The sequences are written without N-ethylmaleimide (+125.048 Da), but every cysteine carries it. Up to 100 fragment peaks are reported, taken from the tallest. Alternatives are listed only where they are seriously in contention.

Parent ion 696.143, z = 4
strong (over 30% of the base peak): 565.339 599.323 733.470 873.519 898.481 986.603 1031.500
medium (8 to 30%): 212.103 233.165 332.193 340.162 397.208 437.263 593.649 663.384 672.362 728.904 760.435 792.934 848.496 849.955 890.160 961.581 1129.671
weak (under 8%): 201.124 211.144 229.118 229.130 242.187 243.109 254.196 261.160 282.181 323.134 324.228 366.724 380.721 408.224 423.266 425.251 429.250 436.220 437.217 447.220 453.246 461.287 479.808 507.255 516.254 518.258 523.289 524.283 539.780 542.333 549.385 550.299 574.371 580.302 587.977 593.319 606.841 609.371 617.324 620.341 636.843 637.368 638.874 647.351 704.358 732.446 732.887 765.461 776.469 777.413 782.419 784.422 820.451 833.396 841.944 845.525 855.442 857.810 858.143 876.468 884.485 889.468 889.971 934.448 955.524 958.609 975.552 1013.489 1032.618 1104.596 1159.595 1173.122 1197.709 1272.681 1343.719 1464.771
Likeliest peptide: IPIIHGELIPNQLALKPTESVADGQK
Confidence in the match: 99%
PTMs: none
Chemical formula: C125H209N33O38
Bonds covered: 22 of 25
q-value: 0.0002
Observed mass: 2780.543 Da
Annotation:
873.52,b8
898.48,y17(2+)
599.32,y17(3+)
986.60,b9
1031.50,y10
760.44,b7
728.90,y14(2+)
340.16,PNQ internal
672.36,y13(2+)
437.26,b8(2+)
890.16,y25(3+)
332.19,y3
849.96,y16(2+)
212.10,PN internal
663.38,b12(2+)
792.93,y15(2+)
637.37,PNQLAL internal
889.97,y17-NH3(2+)
518.26,y5
380.72,b7(2+)
516.25,y10(2+)
524.28,PNQLA internal
580.30,y11(2+)
784.42,y15-NH3(2+)
845.53,a8
1159.60,y11
453.25,IPNQ internal
958.61,a9
704.36,y7
242.19,LK internal
211.14,b2
636.84,y12(2+)
574.37,b5
1272.68,y12
647.35,PIIHGE internal
447.22,y4
437.22,IHGE internal
858.14,y24(3+) 13C
1343.72,y13
782.42,y22(3+)
934.45,y9
542.33,b10(2+)
1104.60,y21(2+)
833.40,y8
617.32,y6
1197.71,b11
1013.49,y10-H2O
243.11,NQ internal
461.29,PIIH internal
324.23,b3
857.81,y24(3+)
1173.12,y22(2+)
889.47,y17-H2O(2+)

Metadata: The sample analysed here came from Drosophila melanogaster. The protein sample was treated with trypsin for digestion. The peptide ions were fragmented by HCD; the mass spectrometer was Q Exactive Plus.